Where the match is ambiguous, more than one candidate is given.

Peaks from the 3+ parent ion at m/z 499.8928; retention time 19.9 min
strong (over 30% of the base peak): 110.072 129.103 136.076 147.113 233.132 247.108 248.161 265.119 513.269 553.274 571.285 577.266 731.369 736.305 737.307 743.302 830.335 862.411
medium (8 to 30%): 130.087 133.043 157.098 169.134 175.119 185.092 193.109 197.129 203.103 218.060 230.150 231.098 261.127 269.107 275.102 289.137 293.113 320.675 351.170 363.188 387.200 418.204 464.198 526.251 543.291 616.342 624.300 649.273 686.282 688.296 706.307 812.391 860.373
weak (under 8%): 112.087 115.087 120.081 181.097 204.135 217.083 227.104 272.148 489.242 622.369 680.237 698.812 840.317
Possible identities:
1) TERPSPSGC(cam)YDTK (99%)
Modifications: carbamidomethylation on C9
Formula: C61H96N18O24S
Theoretical neutral mass: 1496.6566 Da
Cleavages seen: 11 of 12
Protein: Phospholipase B-like (PLBD1, A0A671V976)
Residues: 486-498
Taxon: Sparus aurata
Neutral mass: 1496.657 Da
Residues whose order the peaks leave open: P4-S5
Fragment annotation: 112.087 (immonium R-NH3); 129.103 (y1-H2O); 130.087 (y1-NH3); 133.043 (immonium C(cam)); 136.076 (immonium Y); 147.113 (y1); 203.103 (a2); 230.150 (y2-H2O); 231.098 (b2); 248.161 (y2); 363.188 (y3); 387.200 (b3); 464.198 (y8++); 526.251 (y4); 543.291 (a5); 553.274 (b5-H2O); 571.285 (b5); 680.237 (internal PSGC(cam)YD); 686.282 (y5); 698.812 (y12++); 743.302 (y6); 812.391 (b8); 830.335 (y7)

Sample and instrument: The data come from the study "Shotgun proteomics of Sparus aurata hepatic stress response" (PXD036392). Source species: Sparus aurata. Experimental condition: material: liver; trial: net handling; time: 45 days. Enzyme: trypsin. Which instrument? Q Exactive.